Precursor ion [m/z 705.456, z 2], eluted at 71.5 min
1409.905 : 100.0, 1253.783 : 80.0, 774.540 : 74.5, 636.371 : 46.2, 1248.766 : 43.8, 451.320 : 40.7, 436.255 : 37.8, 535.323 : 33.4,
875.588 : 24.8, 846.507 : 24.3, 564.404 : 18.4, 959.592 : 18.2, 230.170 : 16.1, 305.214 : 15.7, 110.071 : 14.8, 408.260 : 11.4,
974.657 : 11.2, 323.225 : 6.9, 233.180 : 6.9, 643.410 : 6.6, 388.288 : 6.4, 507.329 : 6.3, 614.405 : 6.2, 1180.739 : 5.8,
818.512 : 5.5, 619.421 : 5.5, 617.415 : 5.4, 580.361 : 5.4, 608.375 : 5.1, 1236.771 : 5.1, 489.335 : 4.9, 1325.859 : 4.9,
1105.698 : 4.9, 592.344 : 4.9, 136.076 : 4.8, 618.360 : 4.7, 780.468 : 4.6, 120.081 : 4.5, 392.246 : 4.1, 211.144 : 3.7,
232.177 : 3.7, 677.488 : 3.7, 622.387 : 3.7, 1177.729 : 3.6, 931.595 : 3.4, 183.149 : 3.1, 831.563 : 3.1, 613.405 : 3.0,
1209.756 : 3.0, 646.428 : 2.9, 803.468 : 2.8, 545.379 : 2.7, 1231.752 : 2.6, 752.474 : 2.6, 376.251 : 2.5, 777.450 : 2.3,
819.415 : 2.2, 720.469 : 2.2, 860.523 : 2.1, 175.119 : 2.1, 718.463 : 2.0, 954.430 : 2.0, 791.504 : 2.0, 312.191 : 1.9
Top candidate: (tmtpro)-MVTPLIK(tmtpro) (99%)
Modifications: a TMTpro tag on the N-terminus and a TMTpro tag on K7
Formula: C53[13C]14H118N10[15N]4O15S
Monoisotopic mass: 1408.8973 Da
Protein's organism: Rattus norvegicus
Peak identities: 1409.91: parent; 774.54: y4; 636.37: b3; 451.32: y1; 436.26: b1; 535.32: b2; 875.59: y5; 846.51: b5; 564.40: y2; 959.59: b6; 305.21: intact tag; 408.26: a1; 974.66: y6; 507.33: a2; 818.51: a5; 608.38: a3; 618.36: b3-H2O; 211.14: internal PL; 677.49: y3; 931.60: a6; 183.15: internal PL-CO; 312.19: internal TPL

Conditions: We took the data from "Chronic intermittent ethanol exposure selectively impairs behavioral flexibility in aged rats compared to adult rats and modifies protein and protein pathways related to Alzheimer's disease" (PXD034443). The sample originates from Rattus norvegicus. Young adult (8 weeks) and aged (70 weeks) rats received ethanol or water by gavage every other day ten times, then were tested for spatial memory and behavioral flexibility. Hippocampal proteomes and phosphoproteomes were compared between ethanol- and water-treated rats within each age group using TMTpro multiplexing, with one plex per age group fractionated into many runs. The sample: material: hippocampus; time: young adult (8 weeks old at start); tmt mix: ethanol gavage and water gavage rats; fraction: 21. Enzymatic digestion was performed using trypsin. The measurements were made on Q Exactive HF.